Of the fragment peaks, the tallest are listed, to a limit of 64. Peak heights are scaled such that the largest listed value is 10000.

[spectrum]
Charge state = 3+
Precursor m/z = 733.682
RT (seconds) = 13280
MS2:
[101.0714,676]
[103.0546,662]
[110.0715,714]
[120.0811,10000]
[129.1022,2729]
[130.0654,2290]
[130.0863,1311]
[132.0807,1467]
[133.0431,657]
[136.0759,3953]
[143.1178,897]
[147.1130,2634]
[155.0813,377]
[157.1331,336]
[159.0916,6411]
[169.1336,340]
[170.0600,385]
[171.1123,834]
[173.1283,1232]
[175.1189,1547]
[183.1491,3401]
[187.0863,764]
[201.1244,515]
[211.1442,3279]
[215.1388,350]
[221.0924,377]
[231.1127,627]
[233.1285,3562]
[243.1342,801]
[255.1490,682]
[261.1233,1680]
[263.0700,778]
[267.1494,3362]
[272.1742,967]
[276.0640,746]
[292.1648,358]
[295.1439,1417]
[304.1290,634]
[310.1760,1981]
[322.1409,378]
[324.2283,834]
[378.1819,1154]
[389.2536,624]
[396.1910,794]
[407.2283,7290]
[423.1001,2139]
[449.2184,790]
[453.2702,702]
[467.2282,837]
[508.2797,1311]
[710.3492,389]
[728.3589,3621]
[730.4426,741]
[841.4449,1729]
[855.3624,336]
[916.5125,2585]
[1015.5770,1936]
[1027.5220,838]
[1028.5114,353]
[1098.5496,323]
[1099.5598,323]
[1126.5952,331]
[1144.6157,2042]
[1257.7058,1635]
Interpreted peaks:
imm F	120.0811
y1-H2O	129.1022
y1-NH3	130.0863
imm C(cam)	133.0431
imm Y	136.0759
internal-VA-CO	143.1178
y1	147.1130
imm W	159.0916
internal-VA	171.1123
internal-GY	221.0924
internal-PY-CO	233.1285
internal-PY	261.1233
internal-DM[+15.9949]	263.0700
a2	267.1494
internal-C[+57.0215]D	276.0640
y2-H2O	292.1648
b2	295.1439
internal-GYT-H2O	304.1290
y2	310.1760
internal-GYT	322.1409
b3-H2O	378.1819
b3	396.1910
y3	407.2283
internal-C[+57.0215]DM[+15.9949]	423.1001
b4-H2O	449.2184
b4	467.2282
y4	508.2797
y6-H2O	710.3492
y6	728.3589
y7	841.4449
b7	855.3624
y8	1027.5220
Top candidate: FFTAIC[+57.0215]DM[+15.9949]VAWLGYTPYK (confidence 0.99)
Modifications: carbamidomethylation on C6 and oxidation on M8
Molecular formula: C105H147N21O27S2
Calculated monoisotopic mass: 2198.0217 Da
Protein: Glutamine--tRNA ligase (QARS1, P47897)
Residues the ladder does not order: I5-D7, M8-A10, G13-Y14

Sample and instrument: Sample origin: Homo sapiens. The sample: strain: HUVEC (primary human umbilical vein endothelial cells); material: endothelial cells; treatment: interleukin 1-beta; extract: nuclear protein fraction; method: label-free DDA, Q Exactive. Digested with trypsin. Fragment ions were generated by HCD.